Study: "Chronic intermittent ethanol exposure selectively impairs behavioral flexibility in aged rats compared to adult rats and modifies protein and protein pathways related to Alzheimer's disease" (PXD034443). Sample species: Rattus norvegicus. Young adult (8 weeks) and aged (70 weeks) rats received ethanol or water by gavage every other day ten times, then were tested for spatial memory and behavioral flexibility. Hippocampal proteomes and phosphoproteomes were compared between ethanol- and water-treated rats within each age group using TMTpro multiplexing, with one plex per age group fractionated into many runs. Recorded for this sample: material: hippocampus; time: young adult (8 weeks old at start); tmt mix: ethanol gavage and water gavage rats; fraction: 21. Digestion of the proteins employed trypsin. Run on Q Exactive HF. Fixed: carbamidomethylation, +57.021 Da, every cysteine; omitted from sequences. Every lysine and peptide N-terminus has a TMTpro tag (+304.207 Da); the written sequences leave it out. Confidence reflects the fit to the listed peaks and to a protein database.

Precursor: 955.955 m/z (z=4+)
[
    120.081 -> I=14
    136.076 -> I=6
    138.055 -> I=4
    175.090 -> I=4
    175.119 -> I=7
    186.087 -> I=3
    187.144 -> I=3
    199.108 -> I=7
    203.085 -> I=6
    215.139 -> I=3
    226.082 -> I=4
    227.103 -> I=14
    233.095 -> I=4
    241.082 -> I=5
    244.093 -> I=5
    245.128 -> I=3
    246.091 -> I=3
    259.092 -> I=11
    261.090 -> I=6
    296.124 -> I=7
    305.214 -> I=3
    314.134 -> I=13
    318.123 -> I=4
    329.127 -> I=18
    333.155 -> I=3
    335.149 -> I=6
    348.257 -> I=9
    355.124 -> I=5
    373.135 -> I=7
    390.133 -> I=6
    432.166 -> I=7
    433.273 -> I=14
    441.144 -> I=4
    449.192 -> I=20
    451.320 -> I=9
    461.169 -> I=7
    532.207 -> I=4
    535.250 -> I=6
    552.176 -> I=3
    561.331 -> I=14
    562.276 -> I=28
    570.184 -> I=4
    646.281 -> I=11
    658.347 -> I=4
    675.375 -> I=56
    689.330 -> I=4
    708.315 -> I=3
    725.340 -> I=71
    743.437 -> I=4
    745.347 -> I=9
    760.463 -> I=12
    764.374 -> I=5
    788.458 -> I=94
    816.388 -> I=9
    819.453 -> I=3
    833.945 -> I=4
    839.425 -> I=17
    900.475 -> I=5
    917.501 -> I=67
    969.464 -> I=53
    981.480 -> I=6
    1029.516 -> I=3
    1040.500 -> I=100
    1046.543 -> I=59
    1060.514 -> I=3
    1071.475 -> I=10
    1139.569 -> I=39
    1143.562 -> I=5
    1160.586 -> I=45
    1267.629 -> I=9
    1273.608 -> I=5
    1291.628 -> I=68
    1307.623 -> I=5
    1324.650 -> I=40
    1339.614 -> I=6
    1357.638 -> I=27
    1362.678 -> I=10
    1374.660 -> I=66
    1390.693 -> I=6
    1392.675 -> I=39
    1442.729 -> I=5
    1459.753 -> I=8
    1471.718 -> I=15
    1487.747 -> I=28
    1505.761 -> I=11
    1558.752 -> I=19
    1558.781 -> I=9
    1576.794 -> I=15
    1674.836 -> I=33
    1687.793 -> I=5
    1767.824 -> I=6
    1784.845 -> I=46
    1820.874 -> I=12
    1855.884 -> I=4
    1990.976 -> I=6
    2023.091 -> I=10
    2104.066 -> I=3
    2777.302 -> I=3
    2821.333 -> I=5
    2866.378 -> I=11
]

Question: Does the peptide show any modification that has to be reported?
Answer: No, none.

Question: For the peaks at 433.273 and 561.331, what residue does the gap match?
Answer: The spacing comes out at 128.058. That corresponds to glutamine (Q), residue mass 128.059.

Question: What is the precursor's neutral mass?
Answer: 3819.791 Da, which is the difference m/z − 1.00728 multiplied by 4.

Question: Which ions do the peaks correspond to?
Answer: 175.119 -> y1 +R | 335.149 -> y2 +C | 449.192 -> y3 +N | 562.276 -> y4 +I | 725.340 -> y5 +Y | 969.464 -> y7 +ML | 1040.500 -> y8 +A | 1139.569 -> y9 +V | 1267.629 -> y10 +Q | 1324.650 -> y11 +G | 1471.718 -> y12 +F | 1558.752 -> y13 +S | 1687.793 -> y14 +E | 1784.845 -> y15 +P | 1855.884 -> y16 +A | 433.273 -> b1 +Q | 561.331 -> b2 +Q | 675.375 -> b3 +N | 788.458 -> b4 +I | 917.501 -> b5 +E | 1046.543 -> b6 +E | 1160.586 -> b7 +N | 1291.628 -> b8 +M | 1392.675 -> b9 +T | 1505.761 -> b10 +I | 1576.794 -> b11 +A | 318.123 -> y2-NH3 | 432.166 -> y3-NH3 | 708.315 -> y5-NH3 | 1307.623 -> y11-NH3 | 1767.824 -> y15-NH3 | 658.347 -> b3-NH3 | 900.475 -> b5-NH3 | 1029.516 -> b6-NH3 | 1143.562 -> b7-NH3 | 1273.608 -> b8-H2O | 1374.660 -> b9-H2O | 1487.747 -> b10-H2O | 1558.781 -> b11-H2O | 760.463 -> a4 | 175.090 -> internal-AM-CO | 186.087 -> internal-GQ | 187.144 -> internal-TI-CO | 199.108 -> internal-PE-CO | 203.085 -> internal-AM | 215.139 -> internal-TI | 226.082 -> internal-EN-H2O | 227.103 -> internal-PE | 233.095 -> internal-MT | 241.082 -> internal-EE-H2O | 244.093 -> internal-EN | 246.091 -> internal-NM | 259.092 -> internal-EE | 261.090 -> internal-ME | 296.124 -> internal-PES-H2O | 314.134 -> internal-PES | 333.155 -> internal-FGQ | 355.124 -> internal-EEN-H2O | 373.135 -> internal-EEN | 390.133 -> internal-MEE | 461.169 -> internal-AMEE | 646.281 -> internal-PESFGQ | 120.081 -> Imm-F | 136.076 -> Imm-Y | 305.214 -> tag ion

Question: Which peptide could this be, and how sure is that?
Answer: QQNIEENMTIAMEEAPESFGQVAMLYINCR [near certain]

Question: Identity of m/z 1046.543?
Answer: Ion: b6. m/z: 1046.543. Corresponds to the first 6 residues (QQNIEE), charge 1+.

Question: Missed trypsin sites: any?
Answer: None were missed.

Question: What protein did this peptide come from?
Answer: DNA damage inducible 1 homolog 2 (Ddi2, A0A8I5Y0Y2), residues 212 to 241.

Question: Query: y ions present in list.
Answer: y1, y2, y3, y4, y5, y7, y8, y9, y10, y11, y12, y13, y14, y15 and y16.